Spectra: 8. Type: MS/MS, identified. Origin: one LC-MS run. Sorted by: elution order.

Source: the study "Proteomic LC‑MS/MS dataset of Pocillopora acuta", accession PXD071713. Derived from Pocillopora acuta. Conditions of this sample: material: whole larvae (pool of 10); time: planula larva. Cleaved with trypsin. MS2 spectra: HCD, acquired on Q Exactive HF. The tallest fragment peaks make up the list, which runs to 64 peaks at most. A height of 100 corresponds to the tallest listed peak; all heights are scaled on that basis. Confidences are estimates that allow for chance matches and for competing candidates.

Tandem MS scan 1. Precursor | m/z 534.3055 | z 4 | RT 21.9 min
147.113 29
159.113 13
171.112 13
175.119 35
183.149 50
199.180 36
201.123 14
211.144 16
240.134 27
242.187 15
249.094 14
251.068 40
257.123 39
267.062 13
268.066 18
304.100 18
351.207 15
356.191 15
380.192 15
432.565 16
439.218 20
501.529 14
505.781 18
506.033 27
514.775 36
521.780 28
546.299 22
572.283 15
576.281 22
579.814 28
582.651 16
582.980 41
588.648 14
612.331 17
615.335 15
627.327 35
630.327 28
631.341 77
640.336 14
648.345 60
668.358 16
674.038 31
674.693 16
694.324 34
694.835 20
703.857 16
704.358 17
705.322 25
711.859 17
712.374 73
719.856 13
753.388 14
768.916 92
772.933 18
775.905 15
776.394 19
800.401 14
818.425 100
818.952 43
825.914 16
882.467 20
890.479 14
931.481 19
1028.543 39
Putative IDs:
  LKGAQVLQHQITDREQIR with an M+1 precursor - 0.99
Share of listed intensity explained: 36%
Peak assignments:
m/z 175.12: y1
m/z 242.19: b2
m/z 257.12: int(GAQ)
m/z 351.21: y5++
m/z 356.19: int(GAQV)
m/z 432.57: y10+++
m/z 505.78: y17++++
m/z 506.03: y17++++ 13C
m/z 579.81: y9++
m/z 588.65: y14+++
m/z 612.33: y15+++
m/z 631.34: y16+++
m/z 648.35: y10++
m/z 674.04: y17+++
m/z 703.86: y11-NH3++
m/z 704.36: y11-NH3++ 13C
m/z 712.37: y11++
m/z 768.92: y12++

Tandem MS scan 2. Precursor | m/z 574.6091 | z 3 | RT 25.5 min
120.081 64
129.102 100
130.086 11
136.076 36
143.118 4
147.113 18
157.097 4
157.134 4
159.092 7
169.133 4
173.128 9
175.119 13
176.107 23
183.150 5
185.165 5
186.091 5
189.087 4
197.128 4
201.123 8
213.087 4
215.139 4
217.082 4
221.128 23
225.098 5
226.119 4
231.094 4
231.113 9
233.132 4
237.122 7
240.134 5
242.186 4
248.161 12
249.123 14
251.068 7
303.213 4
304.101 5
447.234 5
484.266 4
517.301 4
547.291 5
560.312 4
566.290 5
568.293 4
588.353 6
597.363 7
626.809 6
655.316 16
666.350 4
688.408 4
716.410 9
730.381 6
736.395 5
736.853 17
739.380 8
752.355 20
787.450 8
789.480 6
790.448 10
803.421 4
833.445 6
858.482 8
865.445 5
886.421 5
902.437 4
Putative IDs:
  FTYGGCGGNKNNFLTK with an M+1 precursor - 0.90
Peak assignments:
m/z 120.08: F immonium
m/z 129.10: y1-H2O
m/z 130.09: y1-NH3
m/z 136.08: Y immonium
m/z 147.11: y1
m/z 221.13: a2
m/z 231.11: b2-H2O
m/z 248.16: y2
m/z 249.12: b2
m/z 626.81: y12++
m/z 655.32: y13++
m/z 736.40: y6
m/z 736.85: y14++

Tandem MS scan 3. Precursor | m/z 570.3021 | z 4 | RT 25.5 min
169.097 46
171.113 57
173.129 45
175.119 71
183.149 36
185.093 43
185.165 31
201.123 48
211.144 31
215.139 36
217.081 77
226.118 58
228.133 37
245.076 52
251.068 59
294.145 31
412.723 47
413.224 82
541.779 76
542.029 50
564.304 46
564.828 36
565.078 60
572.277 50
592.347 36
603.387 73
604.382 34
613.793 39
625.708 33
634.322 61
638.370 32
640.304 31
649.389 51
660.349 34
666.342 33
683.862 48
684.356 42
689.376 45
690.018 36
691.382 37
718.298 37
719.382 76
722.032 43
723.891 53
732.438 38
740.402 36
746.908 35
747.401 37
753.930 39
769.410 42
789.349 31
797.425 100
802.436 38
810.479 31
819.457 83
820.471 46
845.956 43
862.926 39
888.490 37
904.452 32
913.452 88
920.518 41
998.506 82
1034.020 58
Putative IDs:
  IPAGLTSDRLCETTSENTLKK with an M+1 precursor - 0.90
Peak assignments:
m/z 183.15: a2
m/z 211.14: b2
m/z 226.12: int(PAG)
m/z 541.78: y20++++
m/z 542.03: y20++++ 13C
m/z 564.30: b11++
m/z 603.39: y5
m/z 722.03: y20+++
m/z 732.44: y6
m/z 802.44: y7-NH3
m/z 819.46: y7
m/z 862.93: y15++
m/z 904.45: y16-H2O++
m/z 913.45: y16++
m/z 920.52: y8
m/z 998.51: y18++
m/z 1034.02: y19++

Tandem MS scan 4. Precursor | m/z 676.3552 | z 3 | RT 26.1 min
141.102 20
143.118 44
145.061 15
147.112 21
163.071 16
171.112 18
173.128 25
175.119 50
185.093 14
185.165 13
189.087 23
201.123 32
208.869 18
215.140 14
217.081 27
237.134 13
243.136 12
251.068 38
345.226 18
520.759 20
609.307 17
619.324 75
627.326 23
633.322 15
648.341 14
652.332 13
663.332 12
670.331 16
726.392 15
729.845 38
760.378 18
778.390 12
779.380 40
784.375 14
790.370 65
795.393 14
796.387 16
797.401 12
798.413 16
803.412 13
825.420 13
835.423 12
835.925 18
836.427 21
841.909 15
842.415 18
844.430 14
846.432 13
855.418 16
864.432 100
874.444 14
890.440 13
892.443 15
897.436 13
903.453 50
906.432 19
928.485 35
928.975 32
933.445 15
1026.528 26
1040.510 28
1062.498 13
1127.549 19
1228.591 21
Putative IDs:
  GIKGLVTETSHLDSNEGIR with an M+1 precursor - 0.99
Share of listed intensity explained: 53%; Source protein: Citrate synthase (pdam_00005771, A0A3M6UV35)
Peak assignments:
m/z 141.10: b3-H2O++
m/z 143.12: a2
m/z 171.11: b2
m/z 173.13: int(VT-CO)
m/z 175.12: y1
m/z 189.09: int(TS)
m/z 201.12: int(VT)
m/z 345.23: y3
m/z 520.76: y9++
m/z 619.32: y17+++
m/z 729.85: y13++
m/z 779.38: y14++
m/z 790.37: y7
m/z 835.93: y15++
m/z 836.43: y15++ 13C
m/z 855.42: y16-H2O++
m/z 864.43: y16++
m/z 903.45: y8
m/z 928.49: y17++
m/z 1040.51: y9
m/z 1127.55: y10
m/z 1228.59: y11

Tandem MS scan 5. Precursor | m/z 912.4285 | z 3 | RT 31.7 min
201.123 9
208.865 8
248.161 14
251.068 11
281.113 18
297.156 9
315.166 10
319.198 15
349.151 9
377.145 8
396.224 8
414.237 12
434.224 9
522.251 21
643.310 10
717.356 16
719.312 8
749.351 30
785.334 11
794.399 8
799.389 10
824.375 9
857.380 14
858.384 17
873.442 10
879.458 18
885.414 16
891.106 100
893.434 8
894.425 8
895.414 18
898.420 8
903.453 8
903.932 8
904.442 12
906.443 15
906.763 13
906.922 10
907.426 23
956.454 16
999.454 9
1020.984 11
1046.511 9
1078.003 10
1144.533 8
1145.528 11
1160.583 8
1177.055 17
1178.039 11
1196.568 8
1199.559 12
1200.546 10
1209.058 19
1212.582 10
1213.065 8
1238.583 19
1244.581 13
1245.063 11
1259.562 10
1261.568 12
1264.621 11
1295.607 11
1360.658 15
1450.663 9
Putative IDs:
  LREEM[Oxidation]RPDELPDVSEVENFDATK - 0.85
Share of listed intensity explained: 34%; Source protein: Thypedin (PMEA_00033909, A0AAU9XYD0)
Peak assignments:
m/z 248.16: y2
m/z 319.20: y3
m/z 377.15: int(NFD)
m/z 434.22: y4
m/z 522.25: b8++
m/z 643.31: b10++
m/z 749.35: b12++
m/z 824.38: y7
m/z 895.41: y16-H2O++
m/z 898.42: b15-NH3++
m/z 906.44: p-H2O+++
m/z 906.76: p-NH3+++
m/z 906.92: b15++
m/z 956.45: b16++
m/z 1020.98: b17++
m/z 1078.00: b18++
m/z 1200.55: b20-NH3++
m/z 1209.06: b20++
m/z 1238.58: y11
m/z 1244.58: b21++
m/z 1450.66: y13

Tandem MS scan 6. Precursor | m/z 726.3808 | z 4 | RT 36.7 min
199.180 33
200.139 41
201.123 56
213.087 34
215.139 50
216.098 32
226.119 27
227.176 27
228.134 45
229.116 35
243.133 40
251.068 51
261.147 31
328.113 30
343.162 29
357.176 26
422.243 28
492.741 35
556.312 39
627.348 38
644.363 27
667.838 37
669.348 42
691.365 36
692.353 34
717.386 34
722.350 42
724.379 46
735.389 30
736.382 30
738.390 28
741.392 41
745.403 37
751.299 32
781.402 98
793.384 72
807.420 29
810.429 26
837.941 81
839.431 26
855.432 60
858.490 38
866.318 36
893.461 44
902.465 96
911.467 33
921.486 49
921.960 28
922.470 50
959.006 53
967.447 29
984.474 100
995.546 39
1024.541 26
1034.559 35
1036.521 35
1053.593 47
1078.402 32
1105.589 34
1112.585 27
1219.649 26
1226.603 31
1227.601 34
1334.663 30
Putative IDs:
  KNLEAANNELEINLDNALKANGEFQK with an M+2 precursor - 0.99
Share of listed intensity explained: 59%; Source protein: Myosin motor domain-containing protein (pdam_00004233, A0A3M6UH47)
Peak assignments:
m/z 200.14: int(KA)
m/z 201.12: int(LD-CO)
m/z 215.14: int(LE-CO)
m/z 226.12: b2-NH3
m/z 228.13: int(NL)
m/z 229.12: int(LD)
m/z 243.13: int(LE)
m/z 343.16: int(NLD)
m/z 357.18: int(NLE)
m/z 422.24: y3
m/z 492.74: b9++
m/z 556.31: b5
m/z 627.35: b6
m/z 667.84: y12++
m/z 722.35: y6
m/z 724.38: y13++
m/z 741.39: b7
m/z 781.40: y14++
m/z 793.38: y7
m/z 837.94: y15++
m/z 855.43: b8
m/z 893.46: y16-H2O++
m/z 902.47: y16++
m/z 921.49: y8
m/z 959.01: y17++
m/z 967.45: b9-NH3
m/z 984.47: b9
m/z 1034.56: y9
m/z 1105.59: y10
m/z 1219.65: y11
m/z 1226.60: b11
m/z 1227.60: b11 13C
m/z 1334.66: y12

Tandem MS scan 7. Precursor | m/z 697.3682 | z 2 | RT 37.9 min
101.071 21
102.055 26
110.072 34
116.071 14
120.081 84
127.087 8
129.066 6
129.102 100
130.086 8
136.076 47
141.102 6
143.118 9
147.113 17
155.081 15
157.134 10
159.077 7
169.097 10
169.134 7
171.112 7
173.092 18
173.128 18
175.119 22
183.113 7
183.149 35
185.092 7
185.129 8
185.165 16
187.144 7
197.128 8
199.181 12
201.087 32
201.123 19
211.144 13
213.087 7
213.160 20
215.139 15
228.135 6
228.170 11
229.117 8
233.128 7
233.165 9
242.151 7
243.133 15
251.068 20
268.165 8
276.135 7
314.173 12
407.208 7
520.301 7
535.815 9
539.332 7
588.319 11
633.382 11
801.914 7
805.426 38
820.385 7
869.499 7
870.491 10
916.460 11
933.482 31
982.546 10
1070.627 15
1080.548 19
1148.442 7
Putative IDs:
  EALFQGDIIMTR - 0.90
Share of listed intensity explained: 34%; Source protein: Metalloendopeptidase (PMEA_00012068, A0AAU9WTI9)
Peak assignments:
m/z 101.07: Q immonium
m/z 102.06: a1
m/z 120.08: F immonium
m/z 173.09: a2
m/z 175.12: y1
m/z 201.09: b2
m/z 314.17: b3
m/z 407.21: y3
m/z 520.30: y4
m/z 588.32: y10-H2O++
m/z 633.38: y5
m/z 805.43: y7
m/z 916.46: y8-NH3
m/z 933.48: y8
m/z 1080.55: y9

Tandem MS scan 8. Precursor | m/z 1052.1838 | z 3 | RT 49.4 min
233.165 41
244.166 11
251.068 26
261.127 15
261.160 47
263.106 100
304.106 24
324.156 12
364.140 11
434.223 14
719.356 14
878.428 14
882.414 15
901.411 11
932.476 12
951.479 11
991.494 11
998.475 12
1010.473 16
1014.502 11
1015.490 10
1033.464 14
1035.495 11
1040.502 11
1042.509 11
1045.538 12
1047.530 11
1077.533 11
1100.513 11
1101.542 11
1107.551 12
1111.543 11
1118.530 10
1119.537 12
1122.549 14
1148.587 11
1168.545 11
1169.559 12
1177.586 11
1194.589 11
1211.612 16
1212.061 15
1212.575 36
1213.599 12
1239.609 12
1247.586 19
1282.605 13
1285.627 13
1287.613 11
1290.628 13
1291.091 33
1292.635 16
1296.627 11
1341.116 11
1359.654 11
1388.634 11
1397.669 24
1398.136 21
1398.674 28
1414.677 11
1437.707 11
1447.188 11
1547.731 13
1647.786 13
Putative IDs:
  IFVGGVSASTTEEDLTNFFKQYGEVAESK with an M+1 precursor - 0.90
Share of listed intensity explained: 31%
Peak assignments:
m/z 233.17: a2
m/z 261.16: b2
m/z 434.22: y4
m/z 719.36: y7
m/z 882.41: y8
m/z 1010.47: y9
m/z 1168.55: y20++
m/z 1212.06: y21++
m/z 1247.59: y22++
m/z 1282.61: y23-NH3++
m/z 1285.63: y11
m/z 1291.09: y23++
m/z 1388.63: y26-H2O++
m/z 1397.67: y26++
m/z 1414.68: y12-H2O
m/z 1447.19: y27++
m/z 1647.79: y14